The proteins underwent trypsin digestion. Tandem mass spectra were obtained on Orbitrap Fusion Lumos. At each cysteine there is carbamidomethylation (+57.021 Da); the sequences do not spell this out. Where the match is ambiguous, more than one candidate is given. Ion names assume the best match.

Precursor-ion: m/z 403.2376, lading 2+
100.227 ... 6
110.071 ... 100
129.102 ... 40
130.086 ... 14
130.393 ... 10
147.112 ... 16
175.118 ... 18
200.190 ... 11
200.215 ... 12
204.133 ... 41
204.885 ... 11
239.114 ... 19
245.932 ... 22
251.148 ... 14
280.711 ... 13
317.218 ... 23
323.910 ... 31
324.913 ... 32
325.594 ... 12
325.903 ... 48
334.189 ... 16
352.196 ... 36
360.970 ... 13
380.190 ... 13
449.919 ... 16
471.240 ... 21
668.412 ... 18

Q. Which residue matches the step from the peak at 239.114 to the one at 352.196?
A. For a gap of 113.082, the match is leucine or isoleucine (L/I), with residue mass 113.084.

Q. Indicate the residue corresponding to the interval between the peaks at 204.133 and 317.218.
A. Gap 113.085: leucine or isoleucine (L/I), residue mass 113.084.

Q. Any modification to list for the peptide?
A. No.

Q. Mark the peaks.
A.
- 110.071: imm. H
- 129.102: y1-H2O
- 130.086: y1-NH3
- 147.112: y1
- 204.133: y2
- 239.114: b2
- 251.148: internal-IH
- 317.218: y3
- 334.189: b3-H2O
- 352.196: b3
- 471.240: b4-H2O
- 668.412: y6

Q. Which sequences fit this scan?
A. HTIHIGK
Probability correct: 0.99
Lower-ranked matches: none in contention

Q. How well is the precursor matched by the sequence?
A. The theoretical m/z is 403.2376, which gives an error of 0.0 ppm.

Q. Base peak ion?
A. You are looking at imm. H at m/z 110.071, which corresponds to the immonium ion of histidine.

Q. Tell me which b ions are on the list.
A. b2 and b3.

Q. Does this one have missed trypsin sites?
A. Zero missed sites.